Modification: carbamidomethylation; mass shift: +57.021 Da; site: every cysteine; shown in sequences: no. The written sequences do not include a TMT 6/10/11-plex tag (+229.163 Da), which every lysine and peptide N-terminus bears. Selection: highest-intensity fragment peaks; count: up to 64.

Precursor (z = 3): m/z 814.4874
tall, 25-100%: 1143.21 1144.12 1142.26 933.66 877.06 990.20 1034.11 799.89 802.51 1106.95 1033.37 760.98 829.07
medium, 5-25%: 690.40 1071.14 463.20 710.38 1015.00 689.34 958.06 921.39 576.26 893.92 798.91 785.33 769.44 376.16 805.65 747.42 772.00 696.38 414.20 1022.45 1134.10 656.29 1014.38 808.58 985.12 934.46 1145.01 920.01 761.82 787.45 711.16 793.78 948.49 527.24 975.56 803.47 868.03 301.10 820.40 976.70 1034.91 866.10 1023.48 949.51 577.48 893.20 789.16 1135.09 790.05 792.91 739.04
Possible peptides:
  ALLEEYNKTTMLLSK: 99%
PTMs: only the fixed ones
Calculated mass: 2440.4220 Da
Precursor mass error: +7.5 ppm
Explained intensity: 46%
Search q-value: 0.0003
Protein: Dynactin subunit 3 (DCTN3, O75935)
Residues: 149-163
Organism: Homo sapiens
Residues the ladder does not order: none
Ions assigned: b1 (301.10), y1 (376.16), b2 (414.20), y2 (463.20), b3 (527.24), y3 (576.26), b4 (656.29), y4 (689.34), y8++ (690.40), b8++ (710.38), y9++ (747.42), b9++ (760.98), b5 (785.33), precursor-H2O+++ (808.58), y5 (820.40), y10++ (829.07), b11-H2O++ (868.03), b11++ (877.06), y11++ (893.92), y6 (921.39), b12++ (933.66), b6 (948.49), y12++ (958.06), b13++ (990.20), y13++ (1015.00), y7 (1022.45), y7 M+1 (1023.48), b14++ (1033.37), y14++ (1071.14)

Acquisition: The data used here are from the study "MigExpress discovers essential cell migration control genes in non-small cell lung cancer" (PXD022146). Source species: Homo sapiens. Sample details: material: cultured cells (cell lysate); medium: RPMI with 10% FBS. Peptides were produced with trypsin as the protease. Note that the data were acquired on Orbitrap Fusion Lumos with CID fragmentation. Low-resolution MS/MS; allow 0.5 m/z on fragment masses.